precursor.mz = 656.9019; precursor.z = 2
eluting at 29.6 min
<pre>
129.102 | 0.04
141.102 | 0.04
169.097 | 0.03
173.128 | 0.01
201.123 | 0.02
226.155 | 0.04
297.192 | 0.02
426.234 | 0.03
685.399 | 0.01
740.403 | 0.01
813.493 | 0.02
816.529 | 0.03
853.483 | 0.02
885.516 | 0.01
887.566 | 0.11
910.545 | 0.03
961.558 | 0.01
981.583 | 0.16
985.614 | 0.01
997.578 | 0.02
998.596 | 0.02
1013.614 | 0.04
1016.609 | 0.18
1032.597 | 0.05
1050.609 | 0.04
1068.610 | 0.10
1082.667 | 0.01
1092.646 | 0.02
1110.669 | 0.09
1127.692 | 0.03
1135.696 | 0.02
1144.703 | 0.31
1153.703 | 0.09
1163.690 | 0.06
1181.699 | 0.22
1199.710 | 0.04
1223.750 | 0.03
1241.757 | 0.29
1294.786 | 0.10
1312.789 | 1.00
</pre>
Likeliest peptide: APKEASRLKSIL (99%)
Modifications: none
Formula: C58H105N17O17
Source protein: Protein LLP homolog (LLPH, Q9BRT6)
Position in protein: 22-33
Observed mass: 1311.789 Da
Fragment assignments:
a2	141.102
b2	169.097
int(SI-CO)	173.128
int(SI)	201.123
int(PK)	226.155
b3	297.192
b4	426.234
b7	740.403
y7	816.529
b8	853.483
y8	887.566
b9	981.583
y9-H2O	998.596
y9	1016.609
b10-H2O	1050.609
b10	1068.610
y10	1144.703
a11	1153.703
b11-H2O	1163.690
b11	1181.699
y11-H2O	1223.750
y11	1241.757
parent	1312.789

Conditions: Sampled organism(s): Homo sapiens. Note that the peptides were measured with no protease digestion. Mass spectrometer used: Q Exactive.